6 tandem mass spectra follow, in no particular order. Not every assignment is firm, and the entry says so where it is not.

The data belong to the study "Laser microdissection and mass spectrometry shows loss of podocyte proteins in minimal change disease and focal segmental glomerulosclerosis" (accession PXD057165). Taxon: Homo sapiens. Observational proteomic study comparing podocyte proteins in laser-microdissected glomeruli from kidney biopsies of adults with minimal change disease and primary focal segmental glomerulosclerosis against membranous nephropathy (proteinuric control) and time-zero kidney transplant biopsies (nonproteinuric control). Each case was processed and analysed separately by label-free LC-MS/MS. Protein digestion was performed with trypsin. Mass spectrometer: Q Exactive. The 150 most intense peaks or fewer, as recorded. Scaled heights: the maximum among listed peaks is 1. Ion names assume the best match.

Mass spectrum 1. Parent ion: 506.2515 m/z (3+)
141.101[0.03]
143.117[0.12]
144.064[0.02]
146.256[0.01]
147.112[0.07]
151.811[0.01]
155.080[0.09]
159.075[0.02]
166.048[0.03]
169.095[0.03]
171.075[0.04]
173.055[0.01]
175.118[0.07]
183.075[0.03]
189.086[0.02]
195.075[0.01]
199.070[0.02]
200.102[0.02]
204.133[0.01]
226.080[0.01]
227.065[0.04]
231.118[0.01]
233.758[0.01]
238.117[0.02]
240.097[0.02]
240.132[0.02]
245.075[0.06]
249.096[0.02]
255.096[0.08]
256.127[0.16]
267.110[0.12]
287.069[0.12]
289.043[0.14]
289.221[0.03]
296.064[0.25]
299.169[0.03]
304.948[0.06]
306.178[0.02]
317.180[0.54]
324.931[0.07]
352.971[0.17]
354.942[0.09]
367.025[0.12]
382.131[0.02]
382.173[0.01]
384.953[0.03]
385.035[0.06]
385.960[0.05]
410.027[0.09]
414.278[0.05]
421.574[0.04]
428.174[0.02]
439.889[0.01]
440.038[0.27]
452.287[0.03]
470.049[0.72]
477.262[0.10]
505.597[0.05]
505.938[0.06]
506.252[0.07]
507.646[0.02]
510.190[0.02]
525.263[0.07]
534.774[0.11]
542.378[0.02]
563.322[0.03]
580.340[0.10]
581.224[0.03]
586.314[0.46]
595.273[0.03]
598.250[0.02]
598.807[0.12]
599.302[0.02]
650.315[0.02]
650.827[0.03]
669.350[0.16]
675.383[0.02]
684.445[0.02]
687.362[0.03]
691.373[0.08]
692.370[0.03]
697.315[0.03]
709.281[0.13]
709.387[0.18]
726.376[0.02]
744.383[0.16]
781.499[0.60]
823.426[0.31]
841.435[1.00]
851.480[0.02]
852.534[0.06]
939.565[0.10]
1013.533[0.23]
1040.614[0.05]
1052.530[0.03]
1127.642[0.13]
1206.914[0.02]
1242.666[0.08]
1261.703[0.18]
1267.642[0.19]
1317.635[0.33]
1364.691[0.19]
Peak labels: y1 +K 147.112, y2 +K(+14.02) 289.221, y3 +Y 452.287, y4 +Q 580.340, y5 +E 709.387, y10 1317.635, b2 +AQ 200.102, b5 +HED 581.224, b6 +Q 709.281, y5-H2O 691.373, y10-H2O(2+) 650.315, b2-NH3 183.075, y5-H2O+i 692.370
Proposed sequence: AQHEDQVEQYK(+14.02)K (35%)

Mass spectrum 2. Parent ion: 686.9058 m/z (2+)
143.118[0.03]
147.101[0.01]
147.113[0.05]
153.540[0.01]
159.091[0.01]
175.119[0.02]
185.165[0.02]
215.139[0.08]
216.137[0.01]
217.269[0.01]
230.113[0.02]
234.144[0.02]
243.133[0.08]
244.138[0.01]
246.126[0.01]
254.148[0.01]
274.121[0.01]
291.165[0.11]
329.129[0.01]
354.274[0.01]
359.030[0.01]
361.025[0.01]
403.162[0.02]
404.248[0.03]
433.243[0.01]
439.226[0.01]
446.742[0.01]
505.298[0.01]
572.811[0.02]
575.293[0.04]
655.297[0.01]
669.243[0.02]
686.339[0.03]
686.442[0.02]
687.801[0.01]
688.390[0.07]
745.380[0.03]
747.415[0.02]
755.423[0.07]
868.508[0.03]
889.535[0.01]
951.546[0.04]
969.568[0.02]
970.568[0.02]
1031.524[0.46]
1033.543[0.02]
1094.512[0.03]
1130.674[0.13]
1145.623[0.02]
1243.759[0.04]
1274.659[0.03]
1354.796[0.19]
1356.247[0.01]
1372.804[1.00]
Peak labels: y1 +K 147.113, y2 +S 234.144, y3 +G 291.165, y4 +I 404.248, y5 +T 505.298, y7 +EL 747.415, y8 +K(+14.02) 889.535, y10 +IQ 1130.674, y11 +L 1243.759, b2 +EL 243.133, b6 755.423, b7 +L 868.508, b8 +T 969.568, y2-H2O 216.137, b8-H2O 951.546, a2 215.139, p 1372.804, b2+i 244.138, b8+i 970.568
Proposed sequence: ELIQK(+14.02)ELTIGSK (85%)
Modifications: methylation on K5
Matched intensity: 58%
Source protein: Protein S100-A6 (S100A6, P06703)
Stretches of unproven order: I3-Q4

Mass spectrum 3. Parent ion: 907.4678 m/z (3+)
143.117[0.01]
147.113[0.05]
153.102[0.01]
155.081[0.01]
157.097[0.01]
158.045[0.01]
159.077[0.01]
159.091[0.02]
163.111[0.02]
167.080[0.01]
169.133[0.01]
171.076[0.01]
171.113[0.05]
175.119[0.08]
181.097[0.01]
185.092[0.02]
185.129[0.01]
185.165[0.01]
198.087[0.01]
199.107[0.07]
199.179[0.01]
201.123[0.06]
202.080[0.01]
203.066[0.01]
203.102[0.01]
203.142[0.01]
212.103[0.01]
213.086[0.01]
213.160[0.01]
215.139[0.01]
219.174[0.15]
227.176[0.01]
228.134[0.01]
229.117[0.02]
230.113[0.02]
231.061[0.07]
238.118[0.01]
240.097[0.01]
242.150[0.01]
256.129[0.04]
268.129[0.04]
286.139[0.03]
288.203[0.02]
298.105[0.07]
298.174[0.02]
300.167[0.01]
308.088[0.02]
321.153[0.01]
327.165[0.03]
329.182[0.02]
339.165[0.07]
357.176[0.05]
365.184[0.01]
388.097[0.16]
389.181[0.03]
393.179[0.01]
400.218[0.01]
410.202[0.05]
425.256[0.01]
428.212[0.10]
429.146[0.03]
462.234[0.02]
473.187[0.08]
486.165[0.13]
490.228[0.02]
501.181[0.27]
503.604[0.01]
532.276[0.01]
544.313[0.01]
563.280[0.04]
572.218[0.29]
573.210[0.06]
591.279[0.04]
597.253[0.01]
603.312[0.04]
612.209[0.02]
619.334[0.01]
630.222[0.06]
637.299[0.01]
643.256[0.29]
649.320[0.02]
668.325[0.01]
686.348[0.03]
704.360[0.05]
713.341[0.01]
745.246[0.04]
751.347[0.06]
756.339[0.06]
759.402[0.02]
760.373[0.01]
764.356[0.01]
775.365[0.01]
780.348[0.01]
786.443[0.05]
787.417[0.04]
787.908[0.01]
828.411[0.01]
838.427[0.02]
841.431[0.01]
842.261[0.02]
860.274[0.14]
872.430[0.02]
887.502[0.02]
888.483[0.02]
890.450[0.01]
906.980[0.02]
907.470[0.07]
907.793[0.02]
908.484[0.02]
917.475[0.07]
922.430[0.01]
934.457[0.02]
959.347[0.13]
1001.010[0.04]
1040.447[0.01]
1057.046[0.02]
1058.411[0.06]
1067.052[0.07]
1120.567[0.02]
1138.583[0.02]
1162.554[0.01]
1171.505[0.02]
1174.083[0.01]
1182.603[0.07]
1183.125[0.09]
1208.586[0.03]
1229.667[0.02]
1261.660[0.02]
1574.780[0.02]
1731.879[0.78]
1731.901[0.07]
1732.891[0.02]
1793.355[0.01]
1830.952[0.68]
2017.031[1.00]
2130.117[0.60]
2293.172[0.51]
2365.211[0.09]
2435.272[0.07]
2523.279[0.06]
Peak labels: y1 +R 175.119, y2 +L 288.203, y7 786.443, y8 +T 887.502, y11 +AEK(+14.02) 1229.667, y15(2+) 787.417, y17 +GT 1731.879, y18 +V 1830.952, y19 +W 2017.031, y20 +L 2130.117, y21 +Y 2293.172, y22(2+) +A 1182.603, y23 +A 2435.272, y24(2+) +S 1261.660, y24(3+) 841.431, b2 +TP 199.107, b3 +S 286.139, b4 +A 357.176, b5 +A 428.212, b6 +Y 591.279, b7 +L 704.360, b8 +W 890.450, y20-NH3(2+) 1057.046, y21-NH3(2+) 1138.583, y22-NH3(2+) 1174.083, b2-H2O 181.097, b3-H2O 268.129, b4-H2O 339.165, b5-H2O 410.202, b7-H2O 686.348, b8-H2O 872.430, b24-NH3(2+) 1208.586, a2 171.113, a4 329.182, a5 400.218, a6 563.280, p(3+) 907.470, int VG 157.097, int SA 159.077, int PS-H2O 167.080, int PS 185.092, int LL-CO 199.179, int SAA-H2O 212.103, int LL 227.176, int SAA 230.113, int PSA-H2O 238.118, int PSA 256.129, int LW 300.167, int PSAA 327.165, int SAAY 393.179, int PSAAY 490.228, int PSAAYL 603.312, immonium W 159.091, y17+i 1732.891
Proposed sequence: TPSAAYLWVGTGASEAEK(+14.02)TGAQELLR (65%) / TPSAAYLWVGTGASEAE(+14.02)KTGAQELLR (20%)
The doubt is over which residue is modified.
Source protein: Gelsolin (GSN, P06396)

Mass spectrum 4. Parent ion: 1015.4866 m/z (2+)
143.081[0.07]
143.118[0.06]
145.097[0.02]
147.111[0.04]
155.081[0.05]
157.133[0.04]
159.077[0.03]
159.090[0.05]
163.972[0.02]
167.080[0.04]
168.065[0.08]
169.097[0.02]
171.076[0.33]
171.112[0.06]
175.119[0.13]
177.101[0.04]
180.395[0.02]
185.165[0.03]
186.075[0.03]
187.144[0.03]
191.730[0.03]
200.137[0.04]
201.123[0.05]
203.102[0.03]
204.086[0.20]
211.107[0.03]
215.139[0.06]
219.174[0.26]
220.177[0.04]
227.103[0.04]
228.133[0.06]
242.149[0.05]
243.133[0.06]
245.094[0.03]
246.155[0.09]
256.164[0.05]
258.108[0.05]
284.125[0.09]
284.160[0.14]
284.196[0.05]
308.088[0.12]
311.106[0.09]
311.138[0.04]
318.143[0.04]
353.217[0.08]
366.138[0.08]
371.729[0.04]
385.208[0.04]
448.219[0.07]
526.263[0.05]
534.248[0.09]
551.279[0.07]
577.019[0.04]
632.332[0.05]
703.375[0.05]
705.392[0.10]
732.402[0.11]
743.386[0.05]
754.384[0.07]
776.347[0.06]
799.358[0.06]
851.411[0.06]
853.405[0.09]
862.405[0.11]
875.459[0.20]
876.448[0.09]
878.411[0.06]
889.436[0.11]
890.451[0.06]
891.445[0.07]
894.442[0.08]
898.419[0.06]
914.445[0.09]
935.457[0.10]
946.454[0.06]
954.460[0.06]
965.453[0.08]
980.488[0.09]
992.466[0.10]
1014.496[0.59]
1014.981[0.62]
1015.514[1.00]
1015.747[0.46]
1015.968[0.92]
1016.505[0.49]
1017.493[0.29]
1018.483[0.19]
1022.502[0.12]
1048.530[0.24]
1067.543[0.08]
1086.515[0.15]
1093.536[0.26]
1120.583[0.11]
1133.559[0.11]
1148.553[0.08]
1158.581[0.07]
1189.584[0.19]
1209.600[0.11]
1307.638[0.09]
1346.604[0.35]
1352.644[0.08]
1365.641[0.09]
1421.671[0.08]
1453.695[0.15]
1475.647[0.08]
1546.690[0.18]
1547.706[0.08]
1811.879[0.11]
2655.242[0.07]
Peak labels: y1 +R 175.119, y2 +A 246.155, y4 +SD 448.219, y6 +AL 632.332, y7 +A 703.375, y9 +GE 889.436, y10 +Q 1017.493, y13 +AEQ(+0.98) 1346.604, y14 +E 1475.647, y15 +A 1546.690, b2 +LE 243.133, b4 +AA 385.208, a2 215.139, y15+i 1547.706
Proposed sequence: LEAAVAEAEQ(+0.98)QGEAALSDAR (65%) / LEAAVAEAEQQ(+0.98)GEAALSDAR (35%)
The doubt is over which residue is modified.
Source protein: Keratin, type II cuticular Hb5 (KRT85, P78386)

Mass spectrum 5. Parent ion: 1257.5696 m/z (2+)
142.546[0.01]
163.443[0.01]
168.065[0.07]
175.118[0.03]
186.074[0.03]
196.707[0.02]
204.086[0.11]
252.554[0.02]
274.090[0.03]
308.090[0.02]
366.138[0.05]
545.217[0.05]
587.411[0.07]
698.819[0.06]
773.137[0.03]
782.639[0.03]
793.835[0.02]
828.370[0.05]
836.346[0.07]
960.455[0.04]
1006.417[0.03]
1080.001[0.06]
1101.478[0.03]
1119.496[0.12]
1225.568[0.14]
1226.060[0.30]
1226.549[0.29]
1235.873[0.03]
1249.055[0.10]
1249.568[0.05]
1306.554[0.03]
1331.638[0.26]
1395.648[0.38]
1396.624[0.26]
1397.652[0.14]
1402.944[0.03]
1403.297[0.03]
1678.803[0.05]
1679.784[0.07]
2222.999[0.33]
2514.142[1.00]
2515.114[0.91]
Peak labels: y1 +R 175.118, y9 960.455, y11 +HQ 1225.568, y13 +P(+15.99)G 1395.648, y16 +P(+15.99)GI 1678.803, y22 2222.999, b9 836.346, b11 +P(+15.99)G 1006.417, b12 +I 1119.496, y13-CH4SO 1331.638, b12-H2O 1101.478, p-NH3(2+) 1249.055, p 2514.142, int P(+15.99)GETGS 545.217
Proposed sequence: SGFP(+15.99)GETGSP(+15.99)GIP(+15.99)GHQGEM(+15.99)GPLGQR (30%)

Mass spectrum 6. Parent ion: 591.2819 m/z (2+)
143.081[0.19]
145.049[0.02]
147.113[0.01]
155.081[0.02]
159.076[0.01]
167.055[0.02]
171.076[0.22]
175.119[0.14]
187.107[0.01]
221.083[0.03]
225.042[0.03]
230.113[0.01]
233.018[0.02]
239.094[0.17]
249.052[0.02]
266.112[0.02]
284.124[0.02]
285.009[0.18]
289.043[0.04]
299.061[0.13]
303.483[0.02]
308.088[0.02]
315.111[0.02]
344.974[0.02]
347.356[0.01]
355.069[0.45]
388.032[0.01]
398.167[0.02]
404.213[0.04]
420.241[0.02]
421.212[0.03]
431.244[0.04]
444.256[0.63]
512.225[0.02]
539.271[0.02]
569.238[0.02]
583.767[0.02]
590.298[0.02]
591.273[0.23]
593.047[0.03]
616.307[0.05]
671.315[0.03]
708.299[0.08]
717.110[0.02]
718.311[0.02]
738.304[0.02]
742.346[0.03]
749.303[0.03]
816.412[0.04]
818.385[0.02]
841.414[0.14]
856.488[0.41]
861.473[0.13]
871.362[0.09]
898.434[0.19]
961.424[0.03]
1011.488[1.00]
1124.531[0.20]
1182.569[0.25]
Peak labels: y1 +R 175.119, y4 +P(+15.99)GV 444.256, y6 +GD 616.307, y8 +PQ 841.414, y8(2+) 421.212, y9 +G 898.434, y10 +P(+15.99) 1011.488, y11 +P(+15.99) 1124.531, b2 +GP(+15.99) 171.076, b3 +P(+15.99) 284.124, b8 738.304, b3-H2O 266.112, a2 143.081, int GP 155.081, int PQGD 398.167
Proposed sequence: GP(+15.99)P(+15.99)GPQGDP(+15.99)GVR (75%)